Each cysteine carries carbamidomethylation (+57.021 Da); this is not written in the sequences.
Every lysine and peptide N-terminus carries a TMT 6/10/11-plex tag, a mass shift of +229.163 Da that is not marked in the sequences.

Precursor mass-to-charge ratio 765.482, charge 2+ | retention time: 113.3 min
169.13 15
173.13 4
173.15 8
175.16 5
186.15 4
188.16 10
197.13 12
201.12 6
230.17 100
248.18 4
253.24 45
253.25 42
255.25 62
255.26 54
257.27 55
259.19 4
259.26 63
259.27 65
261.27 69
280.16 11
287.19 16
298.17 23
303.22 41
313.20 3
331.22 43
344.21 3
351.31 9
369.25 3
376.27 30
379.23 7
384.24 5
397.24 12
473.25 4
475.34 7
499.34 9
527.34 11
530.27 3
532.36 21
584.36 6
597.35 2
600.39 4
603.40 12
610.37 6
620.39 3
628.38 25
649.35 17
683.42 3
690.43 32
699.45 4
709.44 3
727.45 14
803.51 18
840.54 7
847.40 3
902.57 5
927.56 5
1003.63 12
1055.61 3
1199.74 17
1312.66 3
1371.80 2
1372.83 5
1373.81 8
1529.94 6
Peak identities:
tag ion: 230.17
b1: 331.22
a1: 303.22
y5: 690.43
y1: 376.27
b4: 628.38
internal PVT: 298.17
y3: 532.36
y6: 803.51
y10: 1199.74
b5: 727.45
y4: 603.40
internal PVTV: 397.24
y8: 1003.63
b3: 527.34
internal PVT-18: 280.16
a3: 499.34
y2: 475.34
b6: 840.54
b4-18: 610.37
b7: 927.56
a4: 600.39
a5: 699.45
b5-18: 709.44
Candidate peptides:
* TPVTVISAGVK (99%)
PTMs: only the fixed ones
Elemental formula: C64[13C]8H126N14[15N]2O19
Monoisotopic mass: 1528.9594 Da
Organism: Mytilus galloprovincialis
Measured neutral mass: 1528.949 Da
Order not fixed by the main ion series: P2-V3

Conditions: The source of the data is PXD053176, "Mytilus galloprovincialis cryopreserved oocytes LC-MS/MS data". The sample was prepared from Mytilus galloprovincialis. Sample details: material: oocytes; multiplexed conditions: seawater control, DMSO 1.5 M, ethylene glycol 1.5 M, each cryoprotectant with flash freezing or monitored slow freezing; fraction: 7. Digestion: trypsin. Data were collected on LTQ Orbitrap Elite.